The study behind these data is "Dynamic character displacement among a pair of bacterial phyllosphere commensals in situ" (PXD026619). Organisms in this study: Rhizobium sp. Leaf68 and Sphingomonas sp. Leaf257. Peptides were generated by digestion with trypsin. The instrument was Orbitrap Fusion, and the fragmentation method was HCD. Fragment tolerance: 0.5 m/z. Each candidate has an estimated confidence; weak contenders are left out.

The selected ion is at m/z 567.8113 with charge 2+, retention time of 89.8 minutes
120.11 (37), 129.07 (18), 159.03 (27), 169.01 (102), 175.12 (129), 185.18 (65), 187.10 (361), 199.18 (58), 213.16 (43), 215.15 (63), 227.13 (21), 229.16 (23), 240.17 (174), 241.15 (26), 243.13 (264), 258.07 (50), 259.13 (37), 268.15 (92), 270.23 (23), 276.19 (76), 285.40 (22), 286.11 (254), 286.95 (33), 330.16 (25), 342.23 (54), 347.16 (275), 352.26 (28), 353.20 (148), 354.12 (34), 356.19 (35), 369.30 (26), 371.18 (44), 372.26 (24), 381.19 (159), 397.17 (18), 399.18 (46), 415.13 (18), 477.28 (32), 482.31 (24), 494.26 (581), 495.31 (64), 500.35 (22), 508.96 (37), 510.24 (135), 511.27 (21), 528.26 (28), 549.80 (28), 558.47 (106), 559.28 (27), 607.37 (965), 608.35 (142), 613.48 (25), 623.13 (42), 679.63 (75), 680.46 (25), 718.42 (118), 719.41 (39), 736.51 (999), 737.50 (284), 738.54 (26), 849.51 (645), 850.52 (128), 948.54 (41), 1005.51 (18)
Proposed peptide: EGVLELFATR (confident)
Modified residues: none
Intensity explained: 76%
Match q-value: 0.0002
Neutral mass: 1133.608 Da
Stretches of unproven order: E1-G2
Ions assigned:
120.11 37 imm F
129.07 18 ?
159.03 27 a2
169.01 102 b2-H2O
175.12 129 y1
185.18 65 ?
187.10 361 b2
199.18 58 ?
213.16 43 ?
215.15 63 ?
227.13 21 ?
229.16 23 ?
240.17 174 ?
241.15 26 ?
243.13 264 ?
258.07 50 ?
259.13 37 ?
268.15 92 b3-H2O
270.23 23 ?
276.19 76 y2
285.40 22 ?
286.11 254 b3
286.95 33 ?
330.16 25 y3-NH3
342.23 54 ?
347.16 275 y3
352.26 28 ?
353.20 148 ?
354.12 34 ?
356.19 35 ?
369.30 26 ?
371.18 44 a4
372.26 24 ?
381.19 159 b4-H2O
397.17 18 ?
399.18 46 b4
415.13 18 ?
477.28 32 y4-NH3
482.31 24 ?
494.26 581 y4
495.31 64 y4 isotope
500.35 22 ?
508.96 37 ?
510.24 135 b5-H2O
511.27 21 b5-H2O isotope
528.26 28 b5
549.80 28 ?
558.47 106 ?
559.28 27 ?
607.37 965 y5
608.35 142 y5 isotope
613.48 25 ?
623.13 42 ?
679.63 75 ?
680.46 25 ?
718.42 118 y6-H2O
719.41 39 ?
736.51 999 y6
737.50 284 y6 isotope
738.54 26 ?
849.51 645 y7
850.52 128 y7 isotope
948.54 41 y8
1005.51 18 ?